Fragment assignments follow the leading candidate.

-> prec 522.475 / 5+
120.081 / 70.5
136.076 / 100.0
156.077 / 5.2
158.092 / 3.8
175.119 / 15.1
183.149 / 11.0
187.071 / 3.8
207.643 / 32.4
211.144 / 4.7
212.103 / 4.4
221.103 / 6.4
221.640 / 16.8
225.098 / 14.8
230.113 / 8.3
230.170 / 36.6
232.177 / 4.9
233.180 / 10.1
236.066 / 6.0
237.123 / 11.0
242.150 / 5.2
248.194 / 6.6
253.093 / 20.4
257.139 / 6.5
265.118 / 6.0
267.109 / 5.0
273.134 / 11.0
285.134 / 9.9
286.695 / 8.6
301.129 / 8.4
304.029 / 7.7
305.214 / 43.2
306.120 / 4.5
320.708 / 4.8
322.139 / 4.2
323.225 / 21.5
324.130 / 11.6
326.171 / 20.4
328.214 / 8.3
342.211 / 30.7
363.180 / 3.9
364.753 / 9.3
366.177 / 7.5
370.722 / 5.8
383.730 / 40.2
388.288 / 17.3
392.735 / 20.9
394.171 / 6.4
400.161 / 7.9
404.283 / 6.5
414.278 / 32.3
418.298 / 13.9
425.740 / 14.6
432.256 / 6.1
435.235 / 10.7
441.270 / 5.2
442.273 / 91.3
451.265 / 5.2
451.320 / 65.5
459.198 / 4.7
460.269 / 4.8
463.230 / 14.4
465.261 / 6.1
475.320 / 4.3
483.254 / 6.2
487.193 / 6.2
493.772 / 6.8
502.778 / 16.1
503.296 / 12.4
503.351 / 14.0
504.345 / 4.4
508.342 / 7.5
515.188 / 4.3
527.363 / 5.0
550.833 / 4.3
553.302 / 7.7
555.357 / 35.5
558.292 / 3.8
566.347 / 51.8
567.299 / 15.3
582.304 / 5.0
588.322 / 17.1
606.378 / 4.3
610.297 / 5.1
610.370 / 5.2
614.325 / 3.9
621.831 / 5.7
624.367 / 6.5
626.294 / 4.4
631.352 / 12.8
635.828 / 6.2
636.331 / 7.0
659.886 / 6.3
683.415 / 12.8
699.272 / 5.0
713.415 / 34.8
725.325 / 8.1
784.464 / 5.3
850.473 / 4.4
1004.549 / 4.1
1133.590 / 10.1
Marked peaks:
451.320: y1
566.347: y2
713.415: y3
850.473: y4
425.740: y4++
483.254: y5++
588.322: y7++
442.273: b1
221.640: b1++
555.357: b2
683.415: b3
342.211: b3++
784.464: b4
392.735: b4++
1004.549: b6
502.778: b6++
1133.590: b7
567.299: b7++
635.828: b8++
383.730: b4-H2O++
465.261: b5-H2O++
493.772: b6-H2O++
558.292: b7-H2O++
414.278: a1
527.363: a2
183.149: internal-PL-CO
187.071: internal-GE
211.144: internal-PL
212.103: internal-QT-H2O
225.098: internal-DH-CO
230.113: internal-QT
237.123: internal-TY-CO
242.150: internal-LQ
253.093: internal-DH
257.139: internal-HF-CO
265.118: internal-TY
267.109: internal-EH
273.134: internal-HY-CO
285.134: internal-HF
301.129: internal-HY
306.120: internal-GEH-H2O
322.139: internal-TYG
324.130: internal-GEH
326.171: internal-PLD
366.177: internal-LDH
400.161: internal-DHF
463.230: internal-PLDH
487.193: internal-YGEH
515.188: internal-DHFD
610.297: internal-PLDHF
725.325: internal-PLDHFD
120.081: imm F
136.076: imm Y
305.214: intact tag
636.331: b8++ M+1
Rank 1: [+304.2071]-HLQTYGEHYPLDHFDK[+304.2071] (prob. 99%)
Chemical formula: C108[13C]14H176N26[15N]4O33
Matched intensity: 72%
Bond coverage: 13 of 15
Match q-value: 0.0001
Organism: Rattus norvegicus
Neutral mass: 2607.339 Da

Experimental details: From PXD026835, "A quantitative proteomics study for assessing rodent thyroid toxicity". Organism: Rattus norvegicus. Peptides were generated by digestion with trypsin. Tandem mass spectra were obtained on Q Exactive HF by means of HCD fragmentation.